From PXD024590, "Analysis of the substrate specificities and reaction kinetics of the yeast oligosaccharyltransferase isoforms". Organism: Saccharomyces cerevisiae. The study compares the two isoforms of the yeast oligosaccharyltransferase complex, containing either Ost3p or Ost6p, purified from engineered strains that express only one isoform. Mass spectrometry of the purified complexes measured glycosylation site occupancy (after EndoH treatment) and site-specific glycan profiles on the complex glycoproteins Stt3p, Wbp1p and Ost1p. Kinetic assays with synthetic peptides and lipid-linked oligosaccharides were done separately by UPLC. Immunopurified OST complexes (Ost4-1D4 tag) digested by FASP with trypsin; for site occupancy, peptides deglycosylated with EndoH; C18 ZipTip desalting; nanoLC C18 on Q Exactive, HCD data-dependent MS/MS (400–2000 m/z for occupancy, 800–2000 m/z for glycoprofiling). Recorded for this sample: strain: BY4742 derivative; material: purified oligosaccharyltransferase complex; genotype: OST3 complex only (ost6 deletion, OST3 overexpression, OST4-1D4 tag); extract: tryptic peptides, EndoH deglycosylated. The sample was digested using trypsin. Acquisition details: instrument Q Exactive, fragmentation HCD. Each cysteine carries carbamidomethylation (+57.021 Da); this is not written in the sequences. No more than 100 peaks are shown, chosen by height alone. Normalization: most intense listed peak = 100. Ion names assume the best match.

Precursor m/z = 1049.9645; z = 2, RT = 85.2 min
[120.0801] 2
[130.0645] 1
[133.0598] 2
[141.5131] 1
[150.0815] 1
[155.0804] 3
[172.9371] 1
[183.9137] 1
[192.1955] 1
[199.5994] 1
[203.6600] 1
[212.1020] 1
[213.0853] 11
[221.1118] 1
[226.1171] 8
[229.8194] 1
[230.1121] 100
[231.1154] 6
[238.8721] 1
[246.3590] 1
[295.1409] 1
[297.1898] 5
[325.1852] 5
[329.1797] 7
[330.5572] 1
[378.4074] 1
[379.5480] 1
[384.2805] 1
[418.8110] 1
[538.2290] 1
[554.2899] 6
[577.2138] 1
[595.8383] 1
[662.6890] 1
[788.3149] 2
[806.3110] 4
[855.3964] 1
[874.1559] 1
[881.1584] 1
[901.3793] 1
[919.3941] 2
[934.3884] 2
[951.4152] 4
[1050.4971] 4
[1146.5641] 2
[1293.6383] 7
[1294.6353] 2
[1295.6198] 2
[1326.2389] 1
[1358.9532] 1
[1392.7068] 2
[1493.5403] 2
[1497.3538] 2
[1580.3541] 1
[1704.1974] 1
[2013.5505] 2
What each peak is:
mz,ion
120.0801,imm(F)
133.0598,y(1)
155.0804,int. PG
212.1020,y(2)-H2O
213.0853,y(2)-NH3
226.1171,int. PGA
230.1121,y(2)
231.1154,y(2) isotope
295.1409,b(2)
325.1852,int. PGAV
329.1797,y(3)
538.2290,b(4)
554.2899,y(6)
934.3884,b(8)-NH3
951.4152,b(8)
Rank 1: FFENEGNILCM(ox)SSPGAVPN [fairly high, 90%]
Molecular formula: C90H135N23O31S2; Monoisotopic mass: 2097.9136 Da; Error: +0.4 ppm; Share of listed intensity explained: 71%; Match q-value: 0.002; Protein match: Dolichyl-diphosphooligosaccharide--protein glycosyltransferase subunit WBP1 (WBP1, P33767); Residues: 102-120; Species: Saccharomyces cerevisiae; Cleavage: one end was not made by the enzyme; Stretches of unproven order: E3-N4, E5-I8, L9-S13, P14-A16